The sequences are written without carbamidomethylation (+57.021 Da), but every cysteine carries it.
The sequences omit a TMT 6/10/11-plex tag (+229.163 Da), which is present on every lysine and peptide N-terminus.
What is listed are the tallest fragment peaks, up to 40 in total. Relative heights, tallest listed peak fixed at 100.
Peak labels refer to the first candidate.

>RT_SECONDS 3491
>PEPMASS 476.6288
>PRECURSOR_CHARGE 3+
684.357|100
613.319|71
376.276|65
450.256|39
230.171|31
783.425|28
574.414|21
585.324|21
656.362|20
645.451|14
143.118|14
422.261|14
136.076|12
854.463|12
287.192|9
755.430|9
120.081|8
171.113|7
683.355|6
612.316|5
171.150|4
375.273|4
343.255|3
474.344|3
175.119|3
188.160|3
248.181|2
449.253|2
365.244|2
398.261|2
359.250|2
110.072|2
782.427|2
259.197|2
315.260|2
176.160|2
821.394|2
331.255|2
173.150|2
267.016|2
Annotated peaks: 136.076 -> immonium Y | 143.118 -> internal-AV-CO | 171.113 -> internal-AV | 230.171 -> cleaved tag | 259.197 -> a1 | 287.192 -> b1 | 359.250 -> y1-NH3 | 376.276 -> y1 | 422.261 -> a2 | 450.256 -> b2 | 574.414 -> y3 | 585.324 -> a3 | 613.319 -> b3 | 645.451 -> y4 | 656.362 -> a4 | 684.357 -> b4 | 755.430 -> a5 | 783.425 -> b5 | 854.463 -> b6
Hits:
1. GYYAVAVVK (prob. 99%)
Molecular formula: C63[13C]8H112N12[15N]2O16
Monoisotopic mass: 1426.8590 Da
Share of listed intensity explained: 89%
Bond coverage: 7 of 8
Order taken from the database: none

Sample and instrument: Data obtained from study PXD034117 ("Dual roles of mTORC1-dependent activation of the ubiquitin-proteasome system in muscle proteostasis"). The biological material was derived from Mus musculus. The sample: material: skeletal muscle. Proteolysis: trypsin. Mass spectrometer used: Q Exactive HF.